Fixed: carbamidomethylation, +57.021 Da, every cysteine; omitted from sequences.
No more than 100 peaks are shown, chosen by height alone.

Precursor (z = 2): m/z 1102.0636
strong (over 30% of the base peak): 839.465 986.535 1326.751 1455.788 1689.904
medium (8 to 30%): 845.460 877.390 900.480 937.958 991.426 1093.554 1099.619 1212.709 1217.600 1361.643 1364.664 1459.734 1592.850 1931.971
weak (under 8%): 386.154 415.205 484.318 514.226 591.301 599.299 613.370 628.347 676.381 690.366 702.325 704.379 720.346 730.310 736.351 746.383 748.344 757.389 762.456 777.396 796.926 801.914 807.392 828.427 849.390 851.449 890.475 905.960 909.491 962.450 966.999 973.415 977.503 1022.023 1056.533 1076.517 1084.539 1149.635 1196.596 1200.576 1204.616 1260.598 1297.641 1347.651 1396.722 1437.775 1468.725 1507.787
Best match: AAQDQPHENLIFPEEVLPR
Assignment confidence: 99%
Modifications: none | Molecular formula: C98H151N27O31 | Theoretical neutral mass: 2202.1069 Da | Cleavages seen: 12 of 18 | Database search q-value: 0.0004 | Protein's organism: Arabidopsis thaliana | Observed mass: 2202.113 Da | Specificity: one end was not made by the enzyme
Matched peaks: 514.226 -> b5, 613.370 -> y5, 704.379 -> internal PHENLI, 720.346 -> a7, 748.344 -> b7, 796.926 -> y13++, 839.465 -> y7, 845.460 -> y14++, 849.390 -> a8, 877.390 -> b8, 900.480 -> y15-H2O++, 909.491 -> y15++, 966.999 -> y16++, 973.415 -> b9-H2O, 986.535 -> y8, 991.426 -> b9, 1022.023 -> y17-H2O++, 1093.554 -> precursor-NH3++, 1099.619 -> y9, 1200.576 -> b11-NH3, 1212.709 -> y10, 1217.600 -> b11, 1326.751 -> y11, 1347.651 -> b12-NH3, 1364.664 -> b12, 1437.775 -> y12-H2O, 1455.788 -> y12, 1592.850 -> y13, 1689.904 -> y14, 1931.971 -> b17

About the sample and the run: This one is from Arabidopsis thaliana. Sample details: strain: Col-0; time: 2.5 weeks growth; medium: soil, 16 hour photoperiod. Protease for the digest: trypsin. Analysis was carried out on Q Exactive.